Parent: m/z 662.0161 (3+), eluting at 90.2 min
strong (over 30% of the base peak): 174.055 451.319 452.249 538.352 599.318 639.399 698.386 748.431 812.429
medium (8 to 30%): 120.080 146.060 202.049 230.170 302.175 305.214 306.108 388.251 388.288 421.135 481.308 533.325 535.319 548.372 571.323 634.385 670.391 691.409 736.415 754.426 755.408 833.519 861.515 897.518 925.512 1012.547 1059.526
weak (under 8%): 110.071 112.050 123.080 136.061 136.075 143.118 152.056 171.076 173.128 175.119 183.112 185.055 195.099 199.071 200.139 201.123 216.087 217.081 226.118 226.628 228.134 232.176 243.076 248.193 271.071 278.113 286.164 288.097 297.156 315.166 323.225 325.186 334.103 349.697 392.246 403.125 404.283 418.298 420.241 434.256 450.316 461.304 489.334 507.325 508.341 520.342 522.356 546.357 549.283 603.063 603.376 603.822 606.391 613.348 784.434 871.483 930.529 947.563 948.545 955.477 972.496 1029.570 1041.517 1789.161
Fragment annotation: 451.319 = y1 +K(+304.21), 538.352 = y2 +S, 639.399 = y3 +T, 754.426 = y4 +D, 972.496 = y5 +W(+31.99), 1059.526 = y6 +S, 452.249 = b1 +(+304.21)-M(+15.99), 599.318 = b2 +F, 698.386 = b3 +V, 755.408 = b4 +G, 812.429 = b5 +G, 925.512 = b6 +L, 1012.547 = b7 +S, 520.342 = y2-H2O, 736.415 = y4-H2O, 955.477 = y5-NH3, 1041.517 = y6-H2O, 535.319 = b2-CH4SO, 634.385 = b3-CH4SO, 691.409 = b4-CH4SO, 748.431 = b5-CH4SO, 861.515 = b6-CH4SO, 948.545 = b7-CH4SO, 571.323 = a2, 670.391 = a3, 784.434 = a5, 897.518 = a6, 173.128 = internal LS-CO, 183.112 = internal LS-H2O, 199.071 = internal DT-H2O, 201.123 = internal LS, 217.081 = internal DT, 228.134 = internal GGL, 278.113 = internal SW(+31.99)-CO, 288.097 = internal SW(+31.99)-H2O, 306.108 = internal SW(+31.99), 315.166 = internal GGLS, 334.103 = internal W(+31.99)D, 403.125 = internal SW(+31.99)D-H2O, 421.135 = internal SW(+31.99)D, 120.080 = imm F, 305.214 = tag ion
Sequence: (+304.21)-M(+15.99)FVGGLSW(+31.99)DTSK(+304.21)
How sure: strong
Next best: none close
PTMs: a TMTpro tag on the N-terminus, oxidation on M1, dioxidation on W8 and a TMTpro tag on K12
Chemical formula: C76[13C]14H140N16[15N]4O27S
Precursor mass error: -0.2 ppm
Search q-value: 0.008
Protein: Heterogeneous nuclear ribonucleoprotein A/B (Hnrnpab, Q99020)
Location: 77-88

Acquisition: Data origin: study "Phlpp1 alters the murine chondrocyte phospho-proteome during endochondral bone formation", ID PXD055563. The sample was sourced from Mus musculus. Sample conditions: material: chondrocytes; extract: phosphopeptide enriched (Fe-NTA); fraction: 09. Digestion was done with trypsin. These spectra were measured on Orbitrap Fusion Lumos.